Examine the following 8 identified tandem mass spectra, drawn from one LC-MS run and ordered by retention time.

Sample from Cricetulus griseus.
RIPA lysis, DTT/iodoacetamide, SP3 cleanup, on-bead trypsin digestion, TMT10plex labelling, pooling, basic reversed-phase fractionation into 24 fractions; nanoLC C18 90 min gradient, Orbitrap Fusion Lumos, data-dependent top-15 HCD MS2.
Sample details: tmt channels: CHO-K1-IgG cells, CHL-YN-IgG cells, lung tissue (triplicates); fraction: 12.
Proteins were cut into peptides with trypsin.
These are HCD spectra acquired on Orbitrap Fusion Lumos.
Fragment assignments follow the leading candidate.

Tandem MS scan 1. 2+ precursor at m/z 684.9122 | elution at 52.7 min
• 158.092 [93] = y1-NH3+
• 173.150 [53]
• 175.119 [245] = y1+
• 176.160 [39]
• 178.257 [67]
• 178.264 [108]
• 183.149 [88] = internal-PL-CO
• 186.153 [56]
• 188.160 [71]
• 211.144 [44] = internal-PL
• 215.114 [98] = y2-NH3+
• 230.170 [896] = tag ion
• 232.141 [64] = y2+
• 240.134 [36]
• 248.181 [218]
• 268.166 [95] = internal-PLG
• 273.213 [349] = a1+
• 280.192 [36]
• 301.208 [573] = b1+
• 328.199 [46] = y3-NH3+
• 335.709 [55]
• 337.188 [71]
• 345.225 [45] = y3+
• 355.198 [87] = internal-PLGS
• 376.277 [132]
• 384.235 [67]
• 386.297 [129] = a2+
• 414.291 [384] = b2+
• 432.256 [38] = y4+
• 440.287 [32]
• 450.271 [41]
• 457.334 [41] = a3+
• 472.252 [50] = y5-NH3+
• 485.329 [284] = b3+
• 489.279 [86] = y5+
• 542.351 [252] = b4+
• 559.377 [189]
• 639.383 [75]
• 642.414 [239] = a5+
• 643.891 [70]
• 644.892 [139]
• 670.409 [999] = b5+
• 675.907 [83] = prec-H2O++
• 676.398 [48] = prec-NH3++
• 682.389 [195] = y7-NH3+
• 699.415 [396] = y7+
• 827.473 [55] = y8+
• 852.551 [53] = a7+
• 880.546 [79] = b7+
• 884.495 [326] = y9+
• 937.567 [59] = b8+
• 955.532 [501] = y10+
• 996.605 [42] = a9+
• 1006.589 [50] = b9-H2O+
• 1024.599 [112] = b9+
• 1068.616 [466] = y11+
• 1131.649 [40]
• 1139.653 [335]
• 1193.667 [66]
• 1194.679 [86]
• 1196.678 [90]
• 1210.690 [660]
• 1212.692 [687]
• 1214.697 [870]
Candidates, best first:
1. [TMT6plex]-ALAGQPLGSLGR (near certain, 99%)
Modified residues: a TMT 6/10/11-plex tag on the N-terminus | Formula: C57[13C]4H106N17[15N]O17 | Bond coverage: 10 of 11 | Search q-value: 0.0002 | Order taken from the database: P6-L7

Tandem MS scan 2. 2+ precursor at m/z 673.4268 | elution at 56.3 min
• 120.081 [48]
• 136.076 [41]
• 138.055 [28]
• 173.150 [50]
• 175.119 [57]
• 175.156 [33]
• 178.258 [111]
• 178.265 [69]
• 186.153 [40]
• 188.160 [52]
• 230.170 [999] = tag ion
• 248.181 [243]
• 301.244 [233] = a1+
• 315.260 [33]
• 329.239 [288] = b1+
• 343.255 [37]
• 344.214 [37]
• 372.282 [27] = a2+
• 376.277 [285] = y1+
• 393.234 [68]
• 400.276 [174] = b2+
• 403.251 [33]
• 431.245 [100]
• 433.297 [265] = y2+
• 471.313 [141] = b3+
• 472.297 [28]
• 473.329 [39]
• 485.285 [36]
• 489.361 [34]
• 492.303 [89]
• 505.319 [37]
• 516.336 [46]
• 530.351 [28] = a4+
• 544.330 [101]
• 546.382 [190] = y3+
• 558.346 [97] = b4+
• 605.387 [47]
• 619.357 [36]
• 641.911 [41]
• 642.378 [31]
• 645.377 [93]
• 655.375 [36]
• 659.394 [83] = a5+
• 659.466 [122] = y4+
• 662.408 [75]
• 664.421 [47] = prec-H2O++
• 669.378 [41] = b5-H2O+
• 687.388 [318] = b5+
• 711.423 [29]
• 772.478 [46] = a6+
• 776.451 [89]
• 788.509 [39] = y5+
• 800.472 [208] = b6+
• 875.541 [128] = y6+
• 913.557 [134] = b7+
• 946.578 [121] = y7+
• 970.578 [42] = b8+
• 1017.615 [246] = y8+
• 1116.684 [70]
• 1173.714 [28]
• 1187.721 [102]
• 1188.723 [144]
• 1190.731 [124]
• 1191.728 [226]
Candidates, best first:
1. [TMT6plex]-VAASEILGK[TMT6plex] (near certain, 99%)
Modified residues: a TMT 6/10/11-plex tag on the N-terminus and a TMT 6/10/11-plex tag on K9 | Formula: C55[13C]8H110N12[15N]2O17 | Bond coverage: 8 of 8 | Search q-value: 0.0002 | Organism: Cricetulus griseus | Order taken from the database: none

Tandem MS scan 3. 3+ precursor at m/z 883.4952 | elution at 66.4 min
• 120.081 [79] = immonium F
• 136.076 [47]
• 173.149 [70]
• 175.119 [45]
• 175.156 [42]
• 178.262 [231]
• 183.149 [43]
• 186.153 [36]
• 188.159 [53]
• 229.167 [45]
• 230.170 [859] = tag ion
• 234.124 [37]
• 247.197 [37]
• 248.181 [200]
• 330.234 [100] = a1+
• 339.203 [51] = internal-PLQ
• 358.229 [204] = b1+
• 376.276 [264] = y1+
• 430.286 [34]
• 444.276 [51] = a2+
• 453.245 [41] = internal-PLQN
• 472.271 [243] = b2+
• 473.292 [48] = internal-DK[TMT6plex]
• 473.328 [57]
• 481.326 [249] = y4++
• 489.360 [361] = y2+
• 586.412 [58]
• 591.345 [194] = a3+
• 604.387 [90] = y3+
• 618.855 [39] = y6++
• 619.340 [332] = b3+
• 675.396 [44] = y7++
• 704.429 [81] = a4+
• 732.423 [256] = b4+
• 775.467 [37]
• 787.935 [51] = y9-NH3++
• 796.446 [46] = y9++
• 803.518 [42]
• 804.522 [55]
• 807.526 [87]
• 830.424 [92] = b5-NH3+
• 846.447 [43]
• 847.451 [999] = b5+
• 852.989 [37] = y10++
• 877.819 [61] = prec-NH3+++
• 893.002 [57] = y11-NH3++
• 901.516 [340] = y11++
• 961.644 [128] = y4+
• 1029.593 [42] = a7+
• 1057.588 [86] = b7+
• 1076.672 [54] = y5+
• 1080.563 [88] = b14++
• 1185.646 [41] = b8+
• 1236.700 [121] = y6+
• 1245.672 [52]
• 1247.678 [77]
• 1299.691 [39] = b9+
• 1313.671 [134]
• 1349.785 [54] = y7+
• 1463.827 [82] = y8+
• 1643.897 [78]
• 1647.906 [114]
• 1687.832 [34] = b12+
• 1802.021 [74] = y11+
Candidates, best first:
1. [TMT6plex]-QNFIDPLQNLC[Carbamidomethyl]DK[TMT6plex]DLK[TMT6plex] (near certain, 99%)
Modified residues: a TMT 6/10/11-plex tag on the N-terminus, carbamidomethylation on C11, a TMT 6/10/11-plex tag on K13 and a TMT 6/10/11-plex tag on K16 | Formula: C109[13C]12H197N26[15N]3O34S | Bond coverage: 15 of 15 | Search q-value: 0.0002 | Order taken from the database: none

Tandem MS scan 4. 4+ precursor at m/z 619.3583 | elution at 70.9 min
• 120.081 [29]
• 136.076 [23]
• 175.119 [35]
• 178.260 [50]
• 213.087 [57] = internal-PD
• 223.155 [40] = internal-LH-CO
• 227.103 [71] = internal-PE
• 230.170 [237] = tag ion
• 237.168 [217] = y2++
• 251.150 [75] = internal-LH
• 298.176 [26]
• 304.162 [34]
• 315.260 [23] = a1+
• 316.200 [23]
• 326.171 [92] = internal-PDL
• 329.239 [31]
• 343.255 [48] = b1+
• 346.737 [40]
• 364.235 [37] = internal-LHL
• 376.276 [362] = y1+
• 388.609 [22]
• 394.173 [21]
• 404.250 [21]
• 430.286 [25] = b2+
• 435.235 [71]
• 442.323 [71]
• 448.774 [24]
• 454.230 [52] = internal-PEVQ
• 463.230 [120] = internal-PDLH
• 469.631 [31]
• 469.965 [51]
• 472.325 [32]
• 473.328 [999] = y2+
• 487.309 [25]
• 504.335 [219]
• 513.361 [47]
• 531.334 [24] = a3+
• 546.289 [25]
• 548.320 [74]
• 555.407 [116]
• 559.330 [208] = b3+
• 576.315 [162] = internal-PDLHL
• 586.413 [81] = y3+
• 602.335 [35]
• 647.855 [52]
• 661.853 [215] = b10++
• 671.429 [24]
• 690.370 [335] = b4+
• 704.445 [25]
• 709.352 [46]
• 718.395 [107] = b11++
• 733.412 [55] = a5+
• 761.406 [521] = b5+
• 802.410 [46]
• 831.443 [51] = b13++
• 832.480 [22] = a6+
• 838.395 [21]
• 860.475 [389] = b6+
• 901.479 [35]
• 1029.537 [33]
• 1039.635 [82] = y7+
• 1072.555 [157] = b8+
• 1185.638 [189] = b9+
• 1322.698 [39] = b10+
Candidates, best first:
1. [TMT6plex]-ISEMAVPDLHLPEVQLPK[TMT6plex] (near certain, 99%)
Modified residues: a TMT 6/10/11-plex tag on the N-terminus and a TMT 6/10/11-plex tag on K18 | Formula: C107[13C]8H190N24[15N]2O31S | Bond coverage: 14 of 17 | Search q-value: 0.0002 | Order taken from the database: P7-D8, P12-E13, V14-Q15

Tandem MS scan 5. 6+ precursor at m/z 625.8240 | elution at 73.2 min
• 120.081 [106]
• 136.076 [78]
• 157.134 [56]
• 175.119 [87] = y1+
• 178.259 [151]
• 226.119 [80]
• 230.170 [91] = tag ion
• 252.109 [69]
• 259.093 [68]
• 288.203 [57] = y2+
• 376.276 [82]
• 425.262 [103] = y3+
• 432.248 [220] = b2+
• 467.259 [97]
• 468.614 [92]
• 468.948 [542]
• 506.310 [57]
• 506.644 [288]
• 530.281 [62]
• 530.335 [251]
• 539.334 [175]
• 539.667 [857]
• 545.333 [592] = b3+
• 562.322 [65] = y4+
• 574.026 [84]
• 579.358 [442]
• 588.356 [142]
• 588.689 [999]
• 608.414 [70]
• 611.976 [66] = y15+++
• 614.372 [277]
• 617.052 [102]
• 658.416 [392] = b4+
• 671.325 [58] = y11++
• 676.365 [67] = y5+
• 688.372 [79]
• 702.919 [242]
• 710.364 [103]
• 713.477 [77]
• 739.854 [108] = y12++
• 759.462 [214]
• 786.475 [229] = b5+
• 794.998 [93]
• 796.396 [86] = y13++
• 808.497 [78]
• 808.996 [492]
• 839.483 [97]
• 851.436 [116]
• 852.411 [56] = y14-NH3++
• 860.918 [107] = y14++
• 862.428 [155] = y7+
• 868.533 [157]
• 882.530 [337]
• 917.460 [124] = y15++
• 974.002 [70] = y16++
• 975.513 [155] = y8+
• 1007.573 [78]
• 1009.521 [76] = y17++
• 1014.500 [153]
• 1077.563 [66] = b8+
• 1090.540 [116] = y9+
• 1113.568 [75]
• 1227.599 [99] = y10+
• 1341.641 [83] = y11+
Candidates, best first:
1. [TMT6plex]-MALIQM[Oxidation]GSVEEAVQALIELHNHDLGENHHLR (near certain, 99%)
Modified residues: a TMT 6/10/11-plex tag on the N-terminus and oxidation on M6 | Formula: C158[13C]4H262N47[15N]O50S2 | Bond coverage: 21 of 30 | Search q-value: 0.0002 | Order taken from the database: M1-A2, M6-S8, V9-Q14, G25-E26

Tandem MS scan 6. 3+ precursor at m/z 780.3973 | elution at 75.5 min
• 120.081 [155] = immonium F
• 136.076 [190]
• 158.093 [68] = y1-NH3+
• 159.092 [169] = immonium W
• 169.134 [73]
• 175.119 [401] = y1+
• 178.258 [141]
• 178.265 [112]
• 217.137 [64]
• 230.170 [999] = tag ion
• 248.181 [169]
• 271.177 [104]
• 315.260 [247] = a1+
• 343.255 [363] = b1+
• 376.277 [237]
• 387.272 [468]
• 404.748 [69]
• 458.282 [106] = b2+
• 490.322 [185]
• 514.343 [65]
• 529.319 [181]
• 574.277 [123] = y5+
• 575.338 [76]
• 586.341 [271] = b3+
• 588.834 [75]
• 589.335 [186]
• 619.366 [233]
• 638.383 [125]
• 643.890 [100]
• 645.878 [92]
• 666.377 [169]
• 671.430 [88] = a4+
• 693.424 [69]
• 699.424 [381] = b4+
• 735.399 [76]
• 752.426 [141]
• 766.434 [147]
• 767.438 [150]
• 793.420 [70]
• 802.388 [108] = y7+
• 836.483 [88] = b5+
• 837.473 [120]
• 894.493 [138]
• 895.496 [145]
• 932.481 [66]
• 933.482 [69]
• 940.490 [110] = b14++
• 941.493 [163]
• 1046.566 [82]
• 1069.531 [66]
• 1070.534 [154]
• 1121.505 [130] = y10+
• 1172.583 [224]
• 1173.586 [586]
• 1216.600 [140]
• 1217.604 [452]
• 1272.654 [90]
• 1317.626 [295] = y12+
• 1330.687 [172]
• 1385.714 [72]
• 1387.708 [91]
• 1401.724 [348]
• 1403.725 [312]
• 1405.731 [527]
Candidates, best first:
1. [TMT6plex]-LDQLHWPVFGDLDNMGPR (near certain, 99%)
Modified residues: a TMT 6/10/11-plex tag on the N-terminus | Formula: C103[13C]4H160N27[15N]O29S | Bond coverage: 11 of 17 | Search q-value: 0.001 | Order taken from the database: P7-V8, F9-D11, L12-D13, M15-P17
Another precursor seems to contribute: [TMT6plex]-LFEFAGYDVLR, 2+, precursor 779.93. Ions: y3+ 387.27, b2+ 490.32, b3+ 619.37, b4+ 766.43, y7+ 793.42, b5+ 837.47, b6+ 894.49, y9+ 1069.53, b8+ 1172.58, y10+ 1216.60

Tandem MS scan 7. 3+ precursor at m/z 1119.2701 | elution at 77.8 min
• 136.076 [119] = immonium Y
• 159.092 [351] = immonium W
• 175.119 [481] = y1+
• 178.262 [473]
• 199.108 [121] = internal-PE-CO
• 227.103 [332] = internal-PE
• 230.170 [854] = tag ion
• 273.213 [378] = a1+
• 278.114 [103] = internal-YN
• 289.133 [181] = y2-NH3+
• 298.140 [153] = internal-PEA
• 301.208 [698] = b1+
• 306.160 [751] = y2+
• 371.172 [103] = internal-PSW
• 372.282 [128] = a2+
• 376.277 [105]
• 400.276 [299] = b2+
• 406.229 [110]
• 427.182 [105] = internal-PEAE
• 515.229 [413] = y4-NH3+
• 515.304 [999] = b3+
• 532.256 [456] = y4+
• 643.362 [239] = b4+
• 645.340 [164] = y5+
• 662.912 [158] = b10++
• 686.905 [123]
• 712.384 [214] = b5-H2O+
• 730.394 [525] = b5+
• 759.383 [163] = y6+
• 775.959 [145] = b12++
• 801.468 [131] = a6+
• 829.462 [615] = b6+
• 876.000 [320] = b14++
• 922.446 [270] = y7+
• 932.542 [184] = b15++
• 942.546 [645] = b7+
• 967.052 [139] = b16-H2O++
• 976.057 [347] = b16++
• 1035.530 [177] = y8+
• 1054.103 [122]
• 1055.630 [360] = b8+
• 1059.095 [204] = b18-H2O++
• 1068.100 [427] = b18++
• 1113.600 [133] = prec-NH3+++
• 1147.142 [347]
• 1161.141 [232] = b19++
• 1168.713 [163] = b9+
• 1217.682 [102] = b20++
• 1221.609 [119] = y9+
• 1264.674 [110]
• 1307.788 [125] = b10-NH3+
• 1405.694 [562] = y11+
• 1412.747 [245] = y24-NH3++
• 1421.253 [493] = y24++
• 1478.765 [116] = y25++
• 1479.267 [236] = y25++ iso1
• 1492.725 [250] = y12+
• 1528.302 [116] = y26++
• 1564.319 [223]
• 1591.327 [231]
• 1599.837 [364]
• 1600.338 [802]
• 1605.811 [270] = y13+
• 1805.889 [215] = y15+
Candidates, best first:
1. [TMT6plex]-AVDQSVLLLRPEAELSPSWIYNLPEMR (near certain, 99%)
Modified residues: a TMT 6/10/11-plex tag on the N-terminus | Formula: C149[13C]4H244N37[15N]O44S | Bond coverage: 22 of 26 | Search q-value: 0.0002 | Order taken from the database: P11-E12, A13-E14, P17-S18, P24-E25

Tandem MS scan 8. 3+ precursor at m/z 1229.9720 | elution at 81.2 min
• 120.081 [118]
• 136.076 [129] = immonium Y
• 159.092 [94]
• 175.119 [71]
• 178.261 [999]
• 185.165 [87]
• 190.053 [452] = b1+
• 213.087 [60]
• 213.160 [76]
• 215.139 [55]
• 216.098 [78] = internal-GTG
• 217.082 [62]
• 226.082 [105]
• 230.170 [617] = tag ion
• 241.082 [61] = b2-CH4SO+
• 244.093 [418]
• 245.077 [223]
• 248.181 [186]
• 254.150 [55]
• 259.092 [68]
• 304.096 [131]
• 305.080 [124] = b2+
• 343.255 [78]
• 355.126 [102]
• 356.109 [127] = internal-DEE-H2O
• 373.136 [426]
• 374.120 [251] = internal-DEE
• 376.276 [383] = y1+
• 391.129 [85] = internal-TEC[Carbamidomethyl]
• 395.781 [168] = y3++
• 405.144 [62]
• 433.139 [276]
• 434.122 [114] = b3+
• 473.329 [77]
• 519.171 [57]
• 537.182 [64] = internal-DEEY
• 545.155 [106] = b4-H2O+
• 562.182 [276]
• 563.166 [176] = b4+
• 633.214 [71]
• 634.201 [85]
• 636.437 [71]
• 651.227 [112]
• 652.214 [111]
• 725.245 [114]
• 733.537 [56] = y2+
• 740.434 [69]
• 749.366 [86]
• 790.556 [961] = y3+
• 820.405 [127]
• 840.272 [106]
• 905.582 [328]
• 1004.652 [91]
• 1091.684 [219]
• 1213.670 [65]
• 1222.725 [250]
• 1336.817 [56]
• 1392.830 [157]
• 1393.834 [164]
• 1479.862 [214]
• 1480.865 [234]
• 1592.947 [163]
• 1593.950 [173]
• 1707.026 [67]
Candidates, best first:
1. [Acetyl]-M[Oxidation]DEEYDVIVLGTGLTEC[Carbamidomethyl]ILSGIMSVNGK[TMT6plex]K[TMT6plex] (very likely, 90%)
Modified residues: acetylation on the N-terminus, oxidation on M1, carbamidomethylation on C17, a TMT 6/10/11-plex tag on K28 and a TMT 6/10/11-plex tag on K29 | Formula: C154[13C]8H269N35[15N]2O53S3 | Bond coverage: 7 of 28 | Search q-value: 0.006 | Organism: Cricetulus griseus | Order taken from the database: Y5-N26